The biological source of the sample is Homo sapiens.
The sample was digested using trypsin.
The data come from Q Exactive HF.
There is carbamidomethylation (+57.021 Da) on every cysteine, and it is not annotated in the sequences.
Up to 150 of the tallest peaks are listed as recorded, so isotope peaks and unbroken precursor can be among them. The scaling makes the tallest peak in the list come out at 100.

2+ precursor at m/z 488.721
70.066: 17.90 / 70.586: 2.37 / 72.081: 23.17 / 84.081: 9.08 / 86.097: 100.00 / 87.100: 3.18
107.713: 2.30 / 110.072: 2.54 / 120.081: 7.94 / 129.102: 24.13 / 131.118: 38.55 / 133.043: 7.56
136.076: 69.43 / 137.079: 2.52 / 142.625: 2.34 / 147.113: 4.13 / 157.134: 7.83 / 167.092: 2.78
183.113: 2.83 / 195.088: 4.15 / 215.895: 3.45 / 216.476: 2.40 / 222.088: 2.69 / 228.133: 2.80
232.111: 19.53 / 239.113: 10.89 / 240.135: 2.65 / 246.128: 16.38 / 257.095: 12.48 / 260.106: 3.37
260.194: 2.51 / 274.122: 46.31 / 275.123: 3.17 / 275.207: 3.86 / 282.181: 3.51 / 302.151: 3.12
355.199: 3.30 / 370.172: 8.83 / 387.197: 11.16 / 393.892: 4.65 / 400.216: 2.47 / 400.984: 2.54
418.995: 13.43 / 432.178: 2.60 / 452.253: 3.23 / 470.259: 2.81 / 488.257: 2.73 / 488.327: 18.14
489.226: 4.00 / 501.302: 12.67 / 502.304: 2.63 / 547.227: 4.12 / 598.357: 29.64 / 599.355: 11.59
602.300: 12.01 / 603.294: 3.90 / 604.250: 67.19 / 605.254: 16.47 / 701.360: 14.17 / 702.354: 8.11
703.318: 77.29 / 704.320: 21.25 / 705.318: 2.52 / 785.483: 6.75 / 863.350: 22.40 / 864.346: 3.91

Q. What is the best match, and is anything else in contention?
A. ICVGCPRD, probability 99%

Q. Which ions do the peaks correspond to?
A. 70.07 imm P, 72.08 imm V, 86.10 imm L/I, 87.10 imm L/I isotope, 133.04 imm C(cam), 232.11 int. CV-CO, 246.13 a2, 260.11 int. CV, 274.12 b2, 275.12 b2 isotope, 370.17 y3-NH3, 387.20 y3, 432.18 y7++, 547.23 y4, 604.25 y5, 605.25 y5 isotope, 703.32 y6, 704.32 y6 isotope, 705.32 y6 2nd isotope, 863.35 y7, 864.35 y7 isotope